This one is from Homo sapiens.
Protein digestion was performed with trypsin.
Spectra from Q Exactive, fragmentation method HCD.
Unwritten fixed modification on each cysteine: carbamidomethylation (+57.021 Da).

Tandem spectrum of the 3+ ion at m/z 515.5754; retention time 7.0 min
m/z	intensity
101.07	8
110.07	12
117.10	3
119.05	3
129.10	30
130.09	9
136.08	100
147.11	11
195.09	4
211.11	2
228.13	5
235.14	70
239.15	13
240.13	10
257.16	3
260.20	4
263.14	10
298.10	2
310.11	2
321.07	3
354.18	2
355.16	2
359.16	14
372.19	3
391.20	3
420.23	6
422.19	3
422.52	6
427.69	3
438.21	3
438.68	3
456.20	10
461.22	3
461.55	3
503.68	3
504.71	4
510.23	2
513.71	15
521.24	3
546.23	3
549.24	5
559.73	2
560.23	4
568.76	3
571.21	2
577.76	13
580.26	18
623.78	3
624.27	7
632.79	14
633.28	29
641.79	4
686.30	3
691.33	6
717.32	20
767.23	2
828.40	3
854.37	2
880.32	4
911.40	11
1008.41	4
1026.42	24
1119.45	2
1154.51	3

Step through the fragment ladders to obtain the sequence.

Given a precursor m/z of 515.5754 and a charge of 3+, the neutral mass equals 1543.704 Da.

Reading from the C-terminal end, the y series starts at water plus a proton (19.018):
y1 147.11: +128.09 = K
y2 260.20: +113.09 = L/I
y3 420.23: +160.03 = C(+57.02)
y4 580.26: +160.03 = C(+57.02)
y5 717.32: +137.06 = H
y6 854.37: +137.05 = H
y7 911.40: +57.03 = G
y8 1026.42: +115.02 = D
y9 1154.51: +128.09 = K
MH+ - last y ion: 390.20 = a gap (residues unknown)

b series, read from the N-terminus, starting from a proton (1.007):
b2 263.14: +262.13 = a gap that could be V + Y
b3 391.20: +128.06 = Q
b? 828.40: +437.20 = a gap (residues unknown)

So far the sequence reads <gap 262.13>QKDGHHCCLK, with masses in place of the unread parts. Read L as L or I.

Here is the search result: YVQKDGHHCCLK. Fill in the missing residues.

Gap 262.13 -> YV (262.132)
The peptide's calculated mass is 1543.702 Da.

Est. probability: 99%
Fragment annotation:
136.08 → immonium Y
235.14 → a2
129.10 → y1-H2O
633.28 → y10-NH3²⁺
1026.42 → y8
717.32 → y5
580.26 → y4
513.71 → y8²⁺
632.79 → y10-H2O²⁺
359.16 → y5²⁺
577.76 → y9²⁺
110.07 → immonium H
911.40 → y7
147.11 → y1
263.14 → b2
456.20 → y7²⁺
130.09 → y1-NH3
101.07 → immonium Q
691.33 → y11²⁺
420.23 → y3
228.13 → int(VQ)
260.20 → y2
641.79 → y10²⁺
1008.41 → y8-H2O
504.71 → y8-H2O²⁺
195.09 → int(GH)
568.76 → y9-H2O²⁺
828.40 → b7
427.69 → y6²⁺
257.16 → int(QK)
321.07 → int(CC)
1154.51 → y9
461.55 → y11³⁺ 13C
391.20 → b3
461.22 → y11³⁺
372.19 → int(QKD)
438.21 → int(KDGH)
854.37 → y6
571.21 → int(HCCL)
298.10 → int(HC)
310.11 → int(DGH)